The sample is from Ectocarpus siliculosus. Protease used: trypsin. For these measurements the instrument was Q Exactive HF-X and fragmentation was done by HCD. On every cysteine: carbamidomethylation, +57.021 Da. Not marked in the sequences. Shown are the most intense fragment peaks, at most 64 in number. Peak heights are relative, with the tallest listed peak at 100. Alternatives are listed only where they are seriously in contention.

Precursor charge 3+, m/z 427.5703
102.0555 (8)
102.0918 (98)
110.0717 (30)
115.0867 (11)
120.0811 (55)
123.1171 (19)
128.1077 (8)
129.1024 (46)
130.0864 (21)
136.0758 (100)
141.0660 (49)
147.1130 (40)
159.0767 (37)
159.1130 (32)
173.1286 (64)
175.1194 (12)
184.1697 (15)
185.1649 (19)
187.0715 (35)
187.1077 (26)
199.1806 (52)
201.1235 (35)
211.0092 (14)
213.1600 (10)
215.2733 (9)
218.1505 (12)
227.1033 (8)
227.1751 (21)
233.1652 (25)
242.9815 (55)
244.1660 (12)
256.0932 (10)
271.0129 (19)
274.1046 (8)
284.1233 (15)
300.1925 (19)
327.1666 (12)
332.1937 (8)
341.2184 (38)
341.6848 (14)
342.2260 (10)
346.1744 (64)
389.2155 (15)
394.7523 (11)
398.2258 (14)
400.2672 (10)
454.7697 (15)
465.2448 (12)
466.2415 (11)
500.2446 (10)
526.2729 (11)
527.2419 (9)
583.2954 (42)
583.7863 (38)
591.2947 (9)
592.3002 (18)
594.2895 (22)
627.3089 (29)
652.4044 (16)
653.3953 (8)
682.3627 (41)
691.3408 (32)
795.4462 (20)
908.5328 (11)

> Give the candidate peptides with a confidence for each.
ADSVLLVGHGNAK
Posterior probability: 99%
Also possible: nothing close

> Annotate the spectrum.
y1-H2O (129.1024), y6 (583.2954), y7 (682.3627), y1 (147.1130), a2 (159.0767), y2-NH3 (201.1235), b2 (187.0715), immonium H (110.0717), y1-NH3 (130.0864), y8 (795.4462), SVL internal (300.1925), y4 (389.2155), y9(2+) (454.7697), y7(2+) (341.6848), y8(2+) (398.2258), y2 (218.1505), y9 (908.5328), y5 (526.2729), b3-H2O (256.0932), y3 (332.1937), b3 (274.1046)

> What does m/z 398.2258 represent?
That's y8(2+) at m/z 398.2258, in other words the last 8 residues (LVGHGNAK), charge 2+.